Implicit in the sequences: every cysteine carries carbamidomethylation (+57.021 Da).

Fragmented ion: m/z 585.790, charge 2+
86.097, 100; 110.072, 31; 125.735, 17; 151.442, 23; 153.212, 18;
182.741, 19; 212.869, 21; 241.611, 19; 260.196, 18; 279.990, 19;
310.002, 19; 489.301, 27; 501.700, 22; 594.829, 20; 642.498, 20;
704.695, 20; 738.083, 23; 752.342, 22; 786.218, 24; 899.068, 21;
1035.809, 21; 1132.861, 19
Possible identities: {"IEEM[Oxidation]YTQIK": "strong"}
Calculated monoisotopic mass: 1169.5638 Da
Backbone bonds with an ion: 2 of 8
Order not fixed by the main ion series: I1-Y5, T6-Q7, I8-K9
Ion assignments: Imm-L/I (86.097), y(4) (489.301), y(2) (260.196)

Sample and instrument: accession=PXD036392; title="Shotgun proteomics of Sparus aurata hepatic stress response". The material is from Sparus aurata. Recorded for this sample: material: liver; trial: overcrowding; time: 54 days. Proteolytic enzyme: trypsin. Instrument of acquisition: Q Exactive.